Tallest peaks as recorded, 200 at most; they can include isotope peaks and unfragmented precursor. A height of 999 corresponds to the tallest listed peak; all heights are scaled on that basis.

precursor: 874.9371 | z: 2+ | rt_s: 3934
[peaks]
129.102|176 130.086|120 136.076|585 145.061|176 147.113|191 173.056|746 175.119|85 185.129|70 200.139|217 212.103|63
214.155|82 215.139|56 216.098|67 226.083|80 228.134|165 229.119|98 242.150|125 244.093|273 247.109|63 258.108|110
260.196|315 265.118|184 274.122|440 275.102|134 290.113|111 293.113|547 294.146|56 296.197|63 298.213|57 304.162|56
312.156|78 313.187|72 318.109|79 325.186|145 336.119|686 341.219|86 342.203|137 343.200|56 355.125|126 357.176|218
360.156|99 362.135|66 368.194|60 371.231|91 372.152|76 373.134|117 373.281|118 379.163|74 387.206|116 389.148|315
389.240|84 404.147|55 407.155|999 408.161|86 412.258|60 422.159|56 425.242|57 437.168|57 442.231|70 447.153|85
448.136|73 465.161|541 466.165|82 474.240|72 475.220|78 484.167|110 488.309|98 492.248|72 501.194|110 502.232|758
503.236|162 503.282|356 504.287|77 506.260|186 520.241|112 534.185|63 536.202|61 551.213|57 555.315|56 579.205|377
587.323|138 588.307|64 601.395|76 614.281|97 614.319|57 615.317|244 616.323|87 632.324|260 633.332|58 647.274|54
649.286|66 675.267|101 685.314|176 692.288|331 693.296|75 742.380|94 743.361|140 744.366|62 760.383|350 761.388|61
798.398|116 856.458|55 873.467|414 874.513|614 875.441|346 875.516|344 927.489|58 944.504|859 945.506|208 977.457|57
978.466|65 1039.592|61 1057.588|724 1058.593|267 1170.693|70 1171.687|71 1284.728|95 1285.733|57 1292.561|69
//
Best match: (carb)-EYENIIALQENELK
Conf.: 99%
Next best: none in contention
PTMs: carbamylation on the N-terminus; Monoisotopic mass: 1747.8628 Da; Cleavages seen: 12 of 13; Protein's organism: Homo sapiens
Ion assignments:
147.113 y(1)
260.196 y(2)
389.240 y(3)
503.282 y(4)
632.324 y(5)
760.383 y(6)
944.504 y(8)
1057.588 y(9)
173.056 b(1)
336.119 b(2)
465.161 b(3)
579.205 b(4)
692.288 b(5)
129.102 y(1)-H2O
130.086 y(1)-NH3
371.231 y(3)-H2O
614.319 y(5)-H2O
743.361 y(6)-NH3
318.109 b(2)-H2O
447.153 b(3)-H2O
675.267 b(5)-NH3
145.061 a(1)
437.168 a(3)
551.213 a(4)
185.129 IA internal
200.139 NI-CO internal
214.155 LQ-CO internal
216.098 EN-CO internal
226.083 EN-H2O internal
228.134 NI internal
242.150 LQ internal
244.093 EN internal
258.108 QE internal
265.118 YE-CO internal
275.102 YE-H2O internal
293.113 YE internal
298.213 IIA internal
313.187 ALQ internal
341.219 NII internal
355.125 ENE-H2O internal
357.176 ENI internal
372.152 QEN internal
373.134 ENE internal
389.148 YEN-H2O internal
407.155 YEN internal
412.258 NIIA internal
442.231 ALQE internal
501.194 QENE internal
520.241 YENI internal
136.076 imm. Y
408.161 YEN internal 13C
466.165 b(3) 13C
504.287 y(4) 13C
633.332 y(5) 13C
693.296 b(5) 13C
744.366 y(6)-NH3 13C
761.388 y(6) 13C
945.506 y(8) 13C
1058.593 y(9) 13C

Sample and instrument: Sample species: Homo sapiens. Conditions of this sample: clinical group: histologically normal; time: adult; material: monocytes; extract: basic reversed-phase peptide fractionation; method: basic reversed-phase fractionation, LTQ Orbitrap Elite; fraction: 19. enzyme=trypsin. Acquired with HCD fragmentation.